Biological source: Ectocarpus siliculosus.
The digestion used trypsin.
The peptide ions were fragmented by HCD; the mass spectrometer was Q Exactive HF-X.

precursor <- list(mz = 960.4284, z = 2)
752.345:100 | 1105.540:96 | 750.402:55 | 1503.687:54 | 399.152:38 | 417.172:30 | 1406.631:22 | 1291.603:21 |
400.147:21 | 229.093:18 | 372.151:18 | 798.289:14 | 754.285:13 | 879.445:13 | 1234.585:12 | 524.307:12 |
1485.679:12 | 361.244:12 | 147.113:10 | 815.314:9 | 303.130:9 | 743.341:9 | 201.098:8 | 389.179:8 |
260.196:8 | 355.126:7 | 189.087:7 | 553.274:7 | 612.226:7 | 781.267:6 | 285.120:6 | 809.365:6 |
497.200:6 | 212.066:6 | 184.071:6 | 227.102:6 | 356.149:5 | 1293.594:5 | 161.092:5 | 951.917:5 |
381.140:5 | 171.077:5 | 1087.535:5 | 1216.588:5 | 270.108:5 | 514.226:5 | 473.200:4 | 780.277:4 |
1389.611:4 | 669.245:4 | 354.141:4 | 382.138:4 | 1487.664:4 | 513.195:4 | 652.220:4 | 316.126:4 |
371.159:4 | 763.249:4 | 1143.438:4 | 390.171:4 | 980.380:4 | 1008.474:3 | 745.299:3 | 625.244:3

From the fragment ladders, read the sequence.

The precursor, m/z 960.4284 with charge state 2+, has neutral mass 1918.842 Da.

The y ladder begins at 19.018 (water plus a proton) and is read from the C-terminus:
y1 147.113: +128.095 = K
y2 260.196: +113.083 = L/I
y3 361.244: +101.048 = T
y4 524.307: +163.063 = Y
y6 750.402: +226.095 = maybe E + P; order not shown
y7 879.445: +129.043 = E
y9 1105.540: +226.095 = maybe E + P; order not shown
y10 1234.585: +129.045 = E
y11 1291.603: +57.018 = G
y12 1406.631: +115.028 = perhaps D
y13 1503.687: +97.056 = P
How far from the last y ion to MH+? 416.16 = an unresolved gap

Starting from a proton (1.007), the b series reads from the N-terminus:
b2 189.087: +188.080 = maybe G + M, or S + T; order not shown
b3 303.130: +114.043 = N
b4 417.172: +114.042 = N
b5 514.226: +97.054 = P
b(n) 815.314: +301.088 = maybe D + W; order not shown

These steps get as far as [188.080 Da]NNP[115.028 Da]GE[226.095 Da]E[226.095 Da]YTLK, leaving the gaps open. Each L may be isoleucine.

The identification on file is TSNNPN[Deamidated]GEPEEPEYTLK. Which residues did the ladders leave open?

The gap of 188.080 is TS, calculated 188.080.
The gap of 115.028 is N[Deamidated], calculated 115.027.
The gap of 226.095 is PE, calculated 226.095.
The gap of 226.095 is PE, calculated 226.095.
Its calculated mass is 1918.843 Da, and the precursor gives 1918.842.

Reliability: high
Peak assignments:
- y1, 147.113
- a2, 161.092
- b2-18, 171.077
- b2, 189.087
- int(NN-28), 201.098
- int(EP), 227.102
- int(NN), 229.093
- y2, 260.196
- int(PN[Deamidated]G), 270.108
- b3-18, 285.120
- b3, 303.130
- int(SNN), 316.126
- y3, 361.244
- a4, 389.179
- int(PN[Deamidated]GE), 399.152
- b4-17, 400.147
- b4, 417.172
- b5-17, 497.200
- b5, 514.226
- y4, 524.307
- y9(2+), 553.274
- b6-17, 612.226
- int(PN[Deamidated]GEPE), 625.244
- b7-17, 669.245
- y13-18(2+), 743.341
- int(PEEPEY), 745.299
- y6, 750.402
- y13(2+), 752.345
- b8-17, 798.289
- y14(2+), 809.365
- b8, 815.314
- y7, 879.445
- precursor-17(2+), 951.917
- y9-18, 1087.535
- y9, 1105.540
- y10, 1234.585
- y11, 1291.603
- y12-17, 1389.611
- y12, 1406.631
- y13-18, 1485.679
- y13, 1503.687